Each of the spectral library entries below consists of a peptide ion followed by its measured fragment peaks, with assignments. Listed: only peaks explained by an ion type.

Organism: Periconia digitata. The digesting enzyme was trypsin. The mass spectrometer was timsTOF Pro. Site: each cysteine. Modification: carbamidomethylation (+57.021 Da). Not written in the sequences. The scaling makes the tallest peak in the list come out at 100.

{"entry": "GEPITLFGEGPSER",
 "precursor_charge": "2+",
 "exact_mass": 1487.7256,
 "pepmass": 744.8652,
 "peaks": [[284.121,2,"b3"],[312.192,6,"internal PIT"],[369.209,1,"a4"],[397.205,5,"b4"],[425.272,2,"internal PITL"],[470.259,3,"a5"],[480.243,2,"b5-H2O"],[488.245,3,"y4"],[498.250,4,"b5"],[545.262,13,"y5"],[593.324,9,"b6-H2O"],[611.336,14,"b6"],[674.307,8,"y6"],[731.326,32,"y7"],[740.391,6,"b7-H2O"],[758.407,13,"b7"],[815.432,6,"b8"],[878.398,44,"y8"],[991.481,19,"y9"],[1092.527,30,"y10"],[1205.593,5,"y11"],[1284.651,5,"y12-H2O"],[1302.671,100,"y12"],[1314.624,1,"b13"]]}
Match confidence: near certain

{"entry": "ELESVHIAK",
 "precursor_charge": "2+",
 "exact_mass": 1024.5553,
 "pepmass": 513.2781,
 "peaks": [[215.136,2,"a2"],[322.186,3,"internal HIA"],[327.697,4,"y6++"],[331.232,10,"y3"],[354.165,5,"b3-H2O"],[453.208,16,"internal ESVH"],[468.289,15,"y4"],[567.360,20,"y5"],[654.389,60,"y6"],[677.318,22,"b6-H2O"],[765.424,27,"y7-H2O"],[783.431,100,"y7"],[790.412,10,"b7-H2O"],[808.410,2,"b7"],[879.442,3,"b8"]]}
Match confidence: near certain

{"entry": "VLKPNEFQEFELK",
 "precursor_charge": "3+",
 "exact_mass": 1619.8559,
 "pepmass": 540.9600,
 "peaks": [[389.236,23,"y3"],[536.303,10,"y4"],[632.296,11,"y10-NH3++"],[665.347,58,"y5"],[681.392,39,"b6"],[695.851,13,"y11-H2O++"],[752.874,12,"y12-NH3++"],[761.400,58,"y12++"],[776.382,61,"y6-NH3"],[793.403,89,"y6"],[810.442,9,"b7-H2O"],[828.458,16,"b7"],[1280.595,17,"y10"],[1408.704,100,"y11"]]}
Match confidence: near certain